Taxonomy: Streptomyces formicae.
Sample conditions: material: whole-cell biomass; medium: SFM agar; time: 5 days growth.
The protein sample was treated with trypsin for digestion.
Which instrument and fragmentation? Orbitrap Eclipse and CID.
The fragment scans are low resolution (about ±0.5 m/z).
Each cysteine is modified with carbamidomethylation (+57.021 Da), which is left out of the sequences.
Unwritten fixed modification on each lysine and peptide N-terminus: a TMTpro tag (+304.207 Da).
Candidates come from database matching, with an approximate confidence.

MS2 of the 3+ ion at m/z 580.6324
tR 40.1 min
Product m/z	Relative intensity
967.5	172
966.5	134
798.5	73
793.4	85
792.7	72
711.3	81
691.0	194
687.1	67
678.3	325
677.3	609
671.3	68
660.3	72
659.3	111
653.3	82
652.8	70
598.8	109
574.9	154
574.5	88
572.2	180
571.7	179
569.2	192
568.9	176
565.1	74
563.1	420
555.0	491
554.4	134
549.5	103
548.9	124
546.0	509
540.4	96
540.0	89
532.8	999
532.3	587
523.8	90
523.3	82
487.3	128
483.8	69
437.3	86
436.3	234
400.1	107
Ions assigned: 400.1 = y4; 487.3 = y5 +S; 711.3 = y7 +SH; 798.5 = y8 +S; 966.5 = y10 +PA; 483.8 = y10++; 532.3 = y11++ +P; 652.8 = y14++ +PGS; 436.3 = b1 +M; 677.3 = b4 +PGS; 671.3 = b11++; 659.3 = b4-H2O; 574.9 = precursor-H2O+++; 437.3 = b1 isotope; 678.3 = b4 isotope
Match: MPGSPPASSHSGPAR
Est. probability: 99%
Modified residues: only the fixed ones
Matched intensity: 37%
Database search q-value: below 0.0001
Protein match: Nicotinate-nucleotide--dimethylbenzimidazole phosphoribosyltransferase (cobT, A0A291Q4C2)
Residues: 140-154
Organism: Streptomyces formicae
Neutral mass: 1738.875 Da
Order not fixed by the main ion series: P2-S4, P6-A7, S9-H10, G12-R15